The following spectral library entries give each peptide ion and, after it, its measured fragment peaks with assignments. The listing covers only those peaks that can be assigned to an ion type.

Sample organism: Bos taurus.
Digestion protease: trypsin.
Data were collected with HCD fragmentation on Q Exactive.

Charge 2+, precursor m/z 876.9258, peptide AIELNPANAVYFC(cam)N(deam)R
157.13 210 a2
175.12 104 y1
185.13 317 b2
186.09 35 int(AN)
215.14 53 int(IE-CO)
243.13 84 int(IE)
283.14 40 int(NPA)
314.17 330 b3
339.16 47 int(ELN-H2O)
354.18 60 int(PANA)
357.18 84 int(ELN)
427.26 81 b4
450.17 51 y3
597.25 119 y4
760.31 202 y5
859.38 136 y6
930.42 95 y7
1044.47 91 y8
1212.55 999 y10
1309.56 48 y11-NH3
1326.59 267 y11
1439.68 102 y12
How sure: 98%